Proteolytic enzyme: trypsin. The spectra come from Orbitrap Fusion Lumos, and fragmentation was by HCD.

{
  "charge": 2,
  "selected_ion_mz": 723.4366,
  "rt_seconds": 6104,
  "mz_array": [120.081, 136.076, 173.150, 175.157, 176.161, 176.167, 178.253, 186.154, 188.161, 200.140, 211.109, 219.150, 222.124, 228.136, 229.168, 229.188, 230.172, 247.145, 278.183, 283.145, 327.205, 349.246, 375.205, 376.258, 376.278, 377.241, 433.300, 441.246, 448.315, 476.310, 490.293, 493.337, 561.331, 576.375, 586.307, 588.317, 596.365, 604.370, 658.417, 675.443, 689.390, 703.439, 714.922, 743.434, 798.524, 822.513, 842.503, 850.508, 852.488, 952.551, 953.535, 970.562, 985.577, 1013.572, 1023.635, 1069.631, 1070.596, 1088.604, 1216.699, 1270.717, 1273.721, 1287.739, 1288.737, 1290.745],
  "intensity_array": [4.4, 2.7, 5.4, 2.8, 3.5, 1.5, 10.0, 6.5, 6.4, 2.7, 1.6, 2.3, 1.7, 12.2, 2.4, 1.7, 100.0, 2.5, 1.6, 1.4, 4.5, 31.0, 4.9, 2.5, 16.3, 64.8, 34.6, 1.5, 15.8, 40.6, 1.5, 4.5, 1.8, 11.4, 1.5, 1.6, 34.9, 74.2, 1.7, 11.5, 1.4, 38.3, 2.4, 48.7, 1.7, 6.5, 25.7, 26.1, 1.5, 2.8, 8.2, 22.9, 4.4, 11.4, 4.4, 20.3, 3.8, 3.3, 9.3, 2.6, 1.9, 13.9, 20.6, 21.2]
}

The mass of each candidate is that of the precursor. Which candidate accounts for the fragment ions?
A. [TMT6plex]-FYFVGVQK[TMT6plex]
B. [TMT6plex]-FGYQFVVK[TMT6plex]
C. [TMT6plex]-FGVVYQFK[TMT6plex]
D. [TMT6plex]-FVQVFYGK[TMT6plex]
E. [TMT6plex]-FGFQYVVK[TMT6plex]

D, peptide [TMT6plex]-FVQVFYGK[TMT6plex].

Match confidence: 99%
Assignments: 376.28 -> y1 | 433.30 -> y2 | 596.37 -> y3 | 743.43 -> y4 | 842.50 -> y5 | 970.56 -> y6 | 1069.63 -> y7 | 377.24 -> b1 | 476.31 -> b2 | 604.37 -> b3 | 703.44 -> b4 | 850.51 -> b5 | 1013.57 -> b6 | 1070.60 -> b7 | 953.54 -> y6-NH3 | 349.25 -> a1 | 448.32 -> a2 | 576.38 -> a3 | 675.44 -> a4 | 822.51 -> a5 | 985.58 -> a6 | 714.92 -> prec-NH3^2 | 200.14 -> internal VQ-CO | 219.15 -> internal VF-CO | 228.14 -> internal VQ | 247.15 -> internal VF | 327.21 -> internal VQV | 375.21 -> internal QVF | 120.08 -> immonium F | 136.08 -> immonium Y | 230.17 -> whole tag